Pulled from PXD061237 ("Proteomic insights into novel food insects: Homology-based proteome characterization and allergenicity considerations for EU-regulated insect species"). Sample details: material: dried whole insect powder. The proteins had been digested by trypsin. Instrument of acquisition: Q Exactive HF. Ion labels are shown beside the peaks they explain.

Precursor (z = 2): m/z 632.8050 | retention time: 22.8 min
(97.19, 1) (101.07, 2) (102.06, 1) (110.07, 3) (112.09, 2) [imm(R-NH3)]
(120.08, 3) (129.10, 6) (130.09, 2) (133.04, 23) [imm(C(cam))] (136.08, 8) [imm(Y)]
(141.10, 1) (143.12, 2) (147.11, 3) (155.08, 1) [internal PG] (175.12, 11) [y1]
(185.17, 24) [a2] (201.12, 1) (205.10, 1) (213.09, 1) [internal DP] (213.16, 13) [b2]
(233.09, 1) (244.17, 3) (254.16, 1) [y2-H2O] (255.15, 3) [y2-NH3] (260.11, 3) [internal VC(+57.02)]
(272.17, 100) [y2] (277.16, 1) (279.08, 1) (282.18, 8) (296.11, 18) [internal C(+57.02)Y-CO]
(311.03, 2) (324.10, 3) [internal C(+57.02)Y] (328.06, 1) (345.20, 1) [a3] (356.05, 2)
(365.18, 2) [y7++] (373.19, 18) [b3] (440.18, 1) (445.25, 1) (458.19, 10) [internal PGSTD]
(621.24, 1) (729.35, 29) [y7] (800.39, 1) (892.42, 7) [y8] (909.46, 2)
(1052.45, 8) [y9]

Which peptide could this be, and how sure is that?
LVC(+57.02)YPGSTDPR, probability 99%